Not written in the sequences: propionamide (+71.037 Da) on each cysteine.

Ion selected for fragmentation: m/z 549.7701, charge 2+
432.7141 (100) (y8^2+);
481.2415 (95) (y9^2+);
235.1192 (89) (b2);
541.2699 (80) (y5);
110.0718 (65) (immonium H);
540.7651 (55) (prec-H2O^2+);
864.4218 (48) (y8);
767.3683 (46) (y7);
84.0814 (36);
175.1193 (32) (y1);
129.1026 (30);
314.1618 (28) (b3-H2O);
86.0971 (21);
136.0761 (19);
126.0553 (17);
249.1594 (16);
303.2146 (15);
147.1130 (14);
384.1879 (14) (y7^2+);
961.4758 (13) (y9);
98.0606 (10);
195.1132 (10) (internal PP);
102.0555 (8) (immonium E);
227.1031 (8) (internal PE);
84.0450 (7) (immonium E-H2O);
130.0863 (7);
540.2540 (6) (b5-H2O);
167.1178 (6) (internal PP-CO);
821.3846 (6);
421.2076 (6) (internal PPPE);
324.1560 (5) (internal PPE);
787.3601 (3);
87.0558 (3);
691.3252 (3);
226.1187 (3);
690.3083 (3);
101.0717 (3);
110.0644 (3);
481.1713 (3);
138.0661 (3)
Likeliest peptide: HPPPEPGPDR - 0.99
Elemental formula: C48H71N15O15; Theoretical neutral mass: 1097.5254 Da; Mass error: +0.2 ppm; Intensity explained: 77%; Bond coverage: 5 of 9; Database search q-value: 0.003; Measured neutral mass: 1097.526 Da; Peptide ends: one end was not made by the enzyme

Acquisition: In terms of species, the sample is from Homo sapiens. Pathological Tau was isolated from post-mortem brain tissue of people with different tauopathies to find disease-specific molecular features. This subset compares progressive supranuclear palsy, corticobasal degeneration and Pick's disease in one brain region (Brodmann area 39). The digesting enzyme was trypsin. Tandem mass spectra were obtained on Q Exactive HF by means of HCD fragmentation.